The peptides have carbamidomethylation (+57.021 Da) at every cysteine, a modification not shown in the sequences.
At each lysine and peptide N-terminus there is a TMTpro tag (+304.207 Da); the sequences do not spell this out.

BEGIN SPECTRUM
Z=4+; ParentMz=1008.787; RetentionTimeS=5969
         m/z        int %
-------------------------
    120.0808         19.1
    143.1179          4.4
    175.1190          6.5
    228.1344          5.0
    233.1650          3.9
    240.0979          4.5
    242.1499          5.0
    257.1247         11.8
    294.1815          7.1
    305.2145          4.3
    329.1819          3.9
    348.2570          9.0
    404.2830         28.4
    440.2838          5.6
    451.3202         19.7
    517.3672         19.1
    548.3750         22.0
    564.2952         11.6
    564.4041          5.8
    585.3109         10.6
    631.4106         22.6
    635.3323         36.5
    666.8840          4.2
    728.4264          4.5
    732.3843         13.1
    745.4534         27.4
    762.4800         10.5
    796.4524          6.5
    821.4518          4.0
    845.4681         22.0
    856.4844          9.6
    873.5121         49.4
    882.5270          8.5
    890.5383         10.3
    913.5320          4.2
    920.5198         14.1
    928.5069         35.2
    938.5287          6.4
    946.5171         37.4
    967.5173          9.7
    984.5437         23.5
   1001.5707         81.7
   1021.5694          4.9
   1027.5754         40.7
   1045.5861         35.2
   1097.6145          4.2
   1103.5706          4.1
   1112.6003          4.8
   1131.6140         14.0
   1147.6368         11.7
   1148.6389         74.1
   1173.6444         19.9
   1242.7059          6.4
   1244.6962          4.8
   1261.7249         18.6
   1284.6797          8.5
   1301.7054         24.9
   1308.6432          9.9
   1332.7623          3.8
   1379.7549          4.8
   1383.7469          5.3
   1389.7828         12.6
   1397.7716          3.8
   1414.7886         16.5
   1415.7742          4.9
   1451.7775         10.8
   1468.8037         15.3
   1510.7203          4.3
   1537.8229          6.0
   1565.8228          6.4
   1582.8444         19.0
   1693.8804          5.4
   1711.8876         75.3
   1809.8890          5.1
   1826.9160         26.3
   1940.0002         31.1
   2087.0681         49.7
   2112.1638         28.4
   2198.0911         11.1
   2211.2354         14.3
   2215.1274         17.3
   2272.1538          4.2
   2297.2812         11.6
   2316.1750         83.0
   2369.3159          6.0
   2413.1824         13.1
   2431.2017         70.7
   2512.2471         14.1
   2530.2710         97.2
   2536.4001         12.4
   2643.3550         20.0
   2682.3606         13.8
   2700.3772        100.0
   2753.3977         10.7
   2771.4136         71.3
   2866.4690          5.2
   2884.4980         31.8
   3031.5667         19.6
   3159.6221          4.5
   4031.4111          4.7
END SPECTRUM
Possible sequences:
#1 VLNNQQFLAGIVDTQFIDENPELFQLRPAQNR, very strong
Bonds covered: 23 of 31
Peptide ends: one end was not made by the enzyme
Order not fixed by the main ion series: P21-E22, L23-R27, P28-N31
Identified fragments:
120.0808	Imm-F
175.1190	y1
228.1344	int. LN
242.1499	int. QL
257.1247	int. QQ
305.2145	cleaved tag
404.2830	b1
517.3672	b2
585.3109	y5
631.4106	b3
728.4264	b4-NH3
745.4534	b4
856.4844	b5-NH3
873.5121	b5
984.5437	b6-NH3
1001.5707	b6
1112.6003	y9-NH3
1131.6140	b7-NH3
1148.6389	b7
1242.7059	y10
1244.6962	b8-NH3
1261.7249	b8
1332.7623	b9
1389.7828	b10
1451.7775	y12-NH3
1468.8037	y12
1565.8228	y13-NH3
1582.8444	y13
1693.8804	y14-H2O
1711.8876	y14
1809.8890	y15-NH3
1826.9160	y15
1940.0002	y16
2087.0681	y17
2198.0911	y18-NH3
2215.1274	y18
2316.1750	y19
2413.1824	y20-H2O
2431.2017	y20
2512.2471	y21-H2O
2530.2710	y21
2643.3550	y22
2682.3606	y23-H2O
2700.3772	y23
2753.3977	y24-H2O
2771.4136	y24
2866.4690	y25-H2O
2884.4980	y25
3031.5667	y26
3159.6221	y27

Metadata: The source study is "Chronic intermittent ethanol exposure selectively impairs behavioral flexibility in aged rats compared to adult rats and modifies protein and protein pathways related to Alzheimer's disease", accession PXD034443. Organism(s): Rattus norvegicus. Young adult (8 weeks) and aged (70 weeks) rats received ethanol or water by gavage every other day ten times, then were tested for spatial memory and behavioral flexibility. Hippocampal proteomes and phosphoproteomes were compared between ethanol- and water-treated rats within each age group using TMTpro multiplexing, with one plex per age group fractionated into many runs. Recorded for this sample: material: hippocampus; time: aged (70 weeks old at start); tmt mix: ethanol gavage and water gavage rats; fraction: 8. For digestion, trypsin was used. The data come from Q Exactive HF.